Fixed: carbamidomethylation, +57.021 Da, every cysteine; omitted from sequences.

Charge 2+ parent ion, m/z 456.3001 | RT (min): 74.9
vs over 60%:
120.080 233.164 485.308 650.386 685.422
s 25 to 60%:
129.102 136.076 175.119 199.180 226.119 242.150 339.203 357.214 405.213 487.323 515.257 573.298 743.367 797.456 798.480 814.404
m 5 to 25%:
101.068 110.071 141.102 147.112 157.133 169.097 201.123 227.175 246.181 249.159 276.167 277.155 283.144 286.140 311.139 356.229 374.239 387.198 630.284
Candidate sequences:
- ILSLPQIK	0.85
Calculated monoisotopic mass: 910.5852 Da
Error: +0.5 ppm
Intensity explained: 21%
Cleavages seen: 3 of 7
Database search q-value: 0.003
Order not fixed by the main ion series: S3-L4, P5-I7
Peak annotations: 129.102 (y1-H2O); 147.112 (y1); 199.180 (a2); 227.175 (b2); 485.308 (y4); 685.422 (y6)
Probable second peptide in the scan: LFYLQVK, charge 2, m/z 455.77; its peaks: 246.181 (y2); 374.239 (y3); 487.323 (y4); 650.386 (y5); 797.456 (y6)

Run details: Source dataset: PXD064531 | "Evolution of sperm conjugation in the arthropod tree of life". Digestion enzyme: trypsin. The data come from Orbitrap Fusion Lumos.